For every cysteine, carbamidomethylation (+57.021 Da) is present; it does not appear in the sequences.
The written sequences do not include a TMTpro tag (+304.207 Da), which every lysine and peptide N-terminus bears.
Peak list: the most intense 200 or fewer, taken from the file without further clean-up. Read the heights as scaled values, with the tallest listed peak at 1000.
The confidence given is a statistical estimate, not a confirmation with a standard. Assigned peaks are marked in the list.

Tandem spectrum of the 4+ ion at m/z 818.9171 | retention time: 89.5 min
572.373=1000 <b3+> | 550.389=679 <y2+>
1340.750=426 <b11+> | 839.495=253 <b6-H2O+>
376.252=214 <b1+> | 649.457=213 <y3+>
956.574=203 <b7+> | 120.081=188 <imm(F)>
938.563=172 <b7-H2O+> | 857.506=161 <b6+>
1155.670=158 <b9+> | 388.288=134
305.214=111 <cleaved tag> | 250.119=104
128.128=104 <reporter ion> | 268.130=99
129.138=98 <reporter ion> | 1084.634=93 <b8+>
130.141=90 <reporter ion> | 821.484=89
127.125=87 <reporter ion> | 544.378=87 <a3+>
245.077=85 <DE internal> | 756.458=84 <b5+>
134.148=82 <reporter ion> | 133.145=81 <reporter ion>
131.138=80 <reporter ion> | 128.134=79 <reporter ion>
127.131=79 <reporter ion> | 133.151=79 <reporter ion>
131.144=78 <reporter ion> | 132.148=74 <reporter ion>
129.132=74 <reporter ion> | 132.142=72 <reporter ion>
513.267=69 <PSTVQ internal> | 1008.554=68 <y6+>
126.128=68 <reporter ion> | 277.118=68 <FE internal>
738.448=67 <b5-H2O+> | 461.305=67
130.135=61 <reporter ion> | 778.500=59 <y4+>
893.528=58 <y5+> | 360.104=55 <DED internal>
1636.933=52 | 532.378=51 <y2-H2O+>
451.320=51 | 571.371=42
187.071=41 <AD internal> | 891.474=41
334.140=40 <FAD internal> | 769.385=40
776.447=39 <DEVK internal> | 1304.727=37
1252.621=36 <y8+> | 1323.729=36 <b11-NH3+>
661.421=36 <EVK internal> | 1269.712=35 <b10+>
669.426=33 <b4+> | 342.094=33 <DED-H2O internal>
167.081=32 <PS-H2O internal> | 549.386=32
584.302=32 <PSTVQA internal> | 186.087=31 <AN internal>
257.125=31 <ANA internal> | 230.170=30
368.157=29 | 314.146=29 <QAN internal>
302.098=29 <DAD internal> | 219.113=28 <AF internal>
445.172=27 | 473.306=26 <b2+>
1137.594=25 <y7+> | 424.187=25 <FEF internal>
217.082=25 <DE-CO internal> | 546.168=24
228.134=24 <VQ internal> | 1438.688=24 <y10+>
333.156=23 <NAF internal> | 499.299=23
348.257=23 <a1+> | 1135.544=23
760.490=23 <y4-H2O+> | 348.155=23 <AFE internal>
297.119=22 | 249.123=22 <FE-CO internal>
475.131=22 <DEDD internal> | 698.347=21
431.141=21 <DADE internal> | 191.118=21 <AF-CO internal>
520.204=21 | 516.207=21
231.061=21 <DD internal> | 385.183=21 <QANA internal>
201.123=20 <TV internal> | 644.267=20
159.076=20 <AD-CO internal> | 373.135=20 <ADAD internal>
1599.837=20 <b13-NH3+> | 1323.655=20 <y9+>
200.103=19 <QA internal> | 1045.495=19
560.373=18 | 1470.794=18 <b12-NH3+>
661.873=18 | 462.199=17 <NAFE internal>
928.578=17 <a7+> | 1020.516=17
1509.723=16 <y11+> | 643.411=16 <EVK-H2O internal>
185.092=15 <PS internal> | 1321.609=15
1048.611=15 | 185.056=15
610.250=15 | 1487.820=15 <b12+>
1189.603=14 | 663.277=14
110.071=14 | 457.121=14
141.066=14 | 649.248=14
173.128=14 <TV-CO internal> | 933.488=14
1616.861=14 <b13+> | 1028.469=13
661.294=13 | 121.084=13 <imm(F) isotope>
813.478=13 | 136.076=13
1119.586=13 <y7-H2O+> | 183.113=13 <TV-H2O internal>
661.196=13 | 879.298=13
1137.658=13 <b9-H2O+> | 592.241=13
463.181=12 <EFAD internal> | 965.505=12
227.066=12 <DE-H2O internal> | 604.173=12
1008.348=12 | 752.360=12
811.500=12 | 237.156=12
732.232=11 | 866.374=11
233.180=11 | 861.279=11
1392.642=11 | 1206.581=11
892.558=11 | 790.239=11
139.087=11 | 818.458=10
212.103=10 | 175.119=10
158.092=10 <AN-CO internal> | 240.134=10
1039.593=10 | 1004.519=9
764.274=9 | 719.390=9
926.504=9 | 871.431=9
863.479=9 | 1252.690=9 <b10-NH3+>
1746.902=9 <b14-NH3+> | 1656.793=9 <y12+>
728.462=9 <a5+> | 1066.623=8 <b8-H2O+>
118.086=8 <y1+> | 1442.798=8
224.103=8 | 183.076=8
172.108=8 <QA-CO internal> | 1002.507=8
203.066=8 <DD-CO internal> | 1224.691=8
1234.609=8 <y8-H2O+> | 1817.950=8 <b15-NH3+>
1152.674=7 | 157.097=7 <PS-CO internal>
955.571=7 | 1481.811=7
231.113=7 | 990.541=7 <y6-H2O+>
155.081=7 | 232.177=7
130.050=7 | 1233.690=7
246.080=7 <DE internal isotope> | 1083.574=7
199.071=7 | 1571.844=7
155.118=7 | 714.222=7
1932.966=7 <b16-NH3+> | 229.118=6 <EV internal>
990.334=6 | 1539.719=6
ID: APVPSTVQANAFEFADADEDDEVKV
How sure: firm
Molecular formula: C132[13C]14H224N30[15N]4O50
Monoisotopic mass: 3271.6382 Da
Matched intensity: 80%
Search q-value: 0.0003
Species: Rattus norvegicus
Measured neutral mass: 3271.639 Da
Residues the ladder does not order: none

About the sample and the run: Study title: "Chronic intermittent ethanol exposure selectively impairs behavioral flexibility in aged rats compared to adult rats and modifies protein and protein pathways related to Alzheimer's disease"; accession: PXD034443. This sample is of Rattus norvegicus origin. The sample: material: hippocampus; time: young adult (8 weeks old at start); tmt mix: ethanol gavage and water gavage rats; fraction: 15. Protease: trypsin. Recorded on Q Exactive HF.